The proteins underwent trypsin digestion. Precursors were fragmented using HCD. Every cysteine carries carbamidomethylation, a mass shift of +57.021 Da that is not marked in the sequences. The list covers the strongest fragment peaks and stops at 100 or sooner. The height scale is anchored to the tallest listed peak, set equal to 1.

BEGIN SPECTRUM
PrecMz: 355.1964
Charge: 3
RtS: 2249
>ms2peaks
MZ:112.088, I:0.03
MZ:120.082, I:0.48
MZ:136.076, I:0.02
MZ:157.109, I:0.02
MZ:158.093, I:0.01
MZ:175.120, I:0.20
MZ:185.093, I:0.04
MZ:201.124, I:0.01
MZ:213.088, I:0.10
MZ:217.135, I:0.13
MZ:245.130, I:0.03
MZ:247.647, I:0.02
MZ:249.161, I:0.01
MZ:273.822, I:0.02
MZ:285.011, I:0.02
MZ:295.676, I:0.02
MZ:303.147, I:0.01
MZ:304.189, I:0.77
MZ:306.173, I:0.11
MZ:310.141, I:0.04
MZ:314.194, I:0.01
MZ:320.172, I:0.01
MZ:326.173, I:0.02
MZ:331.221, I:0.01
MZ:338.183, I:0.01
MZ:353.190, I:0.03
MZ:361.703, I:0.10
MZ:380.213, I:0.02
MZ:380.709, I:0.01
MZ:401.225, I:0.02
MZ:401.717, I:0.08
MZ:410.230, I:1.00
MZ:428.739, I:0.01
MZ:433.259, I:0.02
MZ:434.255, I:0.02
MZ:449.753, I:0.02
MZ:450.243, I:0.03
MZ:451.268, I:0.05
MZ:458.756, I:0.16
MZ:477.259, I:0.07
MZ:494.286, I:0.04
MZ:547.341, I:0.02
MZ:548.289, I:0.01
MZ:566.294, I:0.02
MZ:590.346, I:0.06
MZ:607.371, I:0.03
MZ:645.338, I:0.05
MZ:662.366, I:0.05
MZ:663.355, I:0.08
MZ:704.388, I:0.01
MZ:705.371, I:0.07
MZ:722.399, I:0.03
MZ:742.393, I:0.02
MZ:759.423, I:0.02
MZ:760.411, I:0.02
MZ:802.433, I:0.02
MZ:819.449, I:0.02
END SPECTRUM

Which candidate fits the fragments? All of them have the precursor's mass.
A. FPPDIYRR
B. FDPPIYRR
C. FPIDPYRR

Select A (FPPDIYRR). Matched fragment ions of the b and y series: 12 for A, 7 for B and 8 for C.

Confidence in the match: near certain
Annotated peaks:
* 112.09 = imm R-NH3
* 120.08 = imm F
* 136.08 = imm Y
* 157.11 = y1-H2O
* 158.09 = y1-NH3
* 175.12 = y1
* 185.09 = PD-CO internal
* 213.09 = PD internal
* 217.14 = a2
* 245.13 = b2
* 247.65 = y3 2+
* 273.82 = y6 3+
* 295.68 = y4-NH3 2+
* 304.19 = y4 2+
* 306.17 = y7 3+
* 310.14 = PPD internal
* 314.19 = y2-NH3
* 320.17 = YR internal
* 326.17 = PDI internal
* 331.22 = y2
* 353.19 = y5-NH3 2+
* 361.70 = y5 2+
* 401.23 = y6-H2O 2+
* 401.72 = y6-NH3 2+
* 410.23 = y6 2+
* 433.26 = IYR internal
* 449.75 = y7-H2O 2+
* 450.24 = y7-NH3 2+
* 458.76 = y7 2+
* 477.26 = y3-NH3
* 494.29 = y3
* 548.29 = DIYR internal
* 590.35 = y4-NH3
* 607.37 = y4
* 645.34 = PDIYR internal
* 704.39 = y5-H2O
* 705.37 = y5-NH3
* 722.40 = y5
* 742.39 = PPDIYR internal
* 819.45 = y6